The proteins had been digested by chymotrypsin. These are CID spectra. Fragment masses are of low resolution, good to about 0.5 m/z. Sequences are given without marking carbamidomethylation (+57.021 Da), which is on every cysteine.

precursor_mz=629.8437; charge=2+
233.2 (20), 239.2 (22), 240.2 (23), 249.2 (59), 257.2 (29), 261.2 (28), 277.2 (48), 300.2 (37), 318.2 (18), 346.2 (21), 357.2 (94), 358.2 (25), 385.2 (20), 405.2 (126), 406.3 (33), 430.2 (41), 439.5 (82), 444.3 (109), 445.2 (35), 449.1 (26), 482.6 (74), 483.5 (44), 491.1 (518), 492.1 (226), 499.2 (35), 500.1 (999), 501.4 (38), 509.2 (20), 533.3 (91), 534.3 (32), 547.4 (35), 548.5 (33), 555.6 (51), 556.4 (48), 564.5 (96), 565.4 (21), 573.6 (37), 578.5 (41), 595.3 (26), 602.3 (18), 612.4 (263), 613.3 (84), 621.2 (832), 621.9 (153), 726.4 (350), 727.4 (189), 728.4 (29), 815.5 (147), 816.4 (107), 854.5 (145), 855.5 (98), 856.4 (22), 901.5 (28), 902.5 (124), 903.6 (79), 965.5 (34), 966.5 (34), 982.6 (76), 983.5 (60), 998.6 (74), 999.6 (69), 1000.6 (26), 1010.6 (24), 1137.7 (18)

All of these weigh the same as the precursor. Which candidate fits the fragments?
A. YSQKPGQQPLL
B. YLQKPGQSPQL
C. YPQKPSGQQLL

Answer: B, YLQKPGQSPQL.

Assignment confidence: 0.99
Peak assignments:
249.2,a_2+
277.2,b_2+
357.2,y_3+
358.2,y_3+ M+1
405.2,b_3+
406.3,b_3+ M+1
444.3,y_4+
445.2,y_4+ M+1
500.1,b_9++
533.3,b_4+
534.3,b_4+ M+1
564.5,b_10++
602.3,a_5+
612.4,b_5-H2O+
613.3,b_5-H2O+ M+1
621.2,precursor-H2O++
726.4,y_7+
727.4,y_7+ M+1
815.5,b_7+
854.5,y_8+
855.5,y_8+ M+1
902.5,b_8+
903.6,b_8+ M+1
965.5,y_9-NH3+
999.6,b_9+
1000.6,b_9+ M+1